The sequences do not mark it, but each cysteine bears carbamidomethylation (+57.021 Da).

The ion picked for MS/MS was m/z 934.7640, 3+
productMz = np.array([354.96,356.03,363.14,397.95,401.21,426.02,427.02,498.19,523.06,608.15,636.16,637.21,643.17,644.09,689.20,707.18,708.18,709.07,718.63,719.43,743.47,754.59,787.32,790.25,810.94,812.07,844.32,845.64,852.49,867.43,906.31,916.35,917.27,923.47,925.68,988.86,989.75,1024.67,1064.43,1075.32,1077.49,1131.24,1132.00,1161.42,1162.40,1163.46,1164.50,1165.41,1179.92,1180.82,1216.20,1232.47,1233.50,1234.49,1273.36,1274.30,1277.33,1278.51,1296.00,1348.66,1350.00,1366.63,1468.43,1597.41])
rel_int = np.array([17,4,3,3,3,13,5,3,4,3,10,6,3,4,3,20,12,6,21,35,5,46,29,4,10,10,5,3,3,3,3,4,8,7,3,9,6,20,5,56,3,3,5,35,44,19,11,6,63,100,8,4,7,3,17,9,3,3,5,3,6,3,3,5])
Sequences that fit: {"EQDAPITADQLLAPCDGERTEEGMR": "very strong"}
Monoisotopic mass: 2801.2596 Da
Mass error: +3.8 ppm
Intensity explained: 56%
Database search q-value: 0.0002
Ions assigned:
| m/z | ion |
|---|---|
| 1179.92 | y21++ |
| 1075.32 | y19++ |
| 754.59 | y13++ |
| 1162.40 | y10-NH3+ |
| 1161.42 | y10-H2O+ |
| 787.32 | y21+++ |
| 718.63 | y12++ |
| 1024.67 | y18++ |
| 1163.46 | y10-NH3+ isotope |
| 354.96 | b3-H2O+ |
| 1273.36 | y23++ |
| 426.02 | b4-H2O+ |
| 636.16 | b6-H2O+ |
| 810.94 | y14++ or y22+++ |
| 988.86 | y17++ |
| 923.47 | b9-H2O+ |
| 1064.43 | y9+ |
| 427.02 | b4-H2O+ isotope |
| 1348.66 | b13-H2O+ |
| 867.43 | y15++ |
| 1366.63 | b13+ |
| 363.14 | y3+ |

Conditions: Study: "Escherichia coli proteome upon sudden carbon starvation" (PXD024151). Sample from Escherichia coli. Digestion of the proteins employed trypsin. The spectra come from LTQ Orbitrap Elite, and fragmentation was by CID. Fragments were measured at unit resolution, so match them within 0.5 m/z.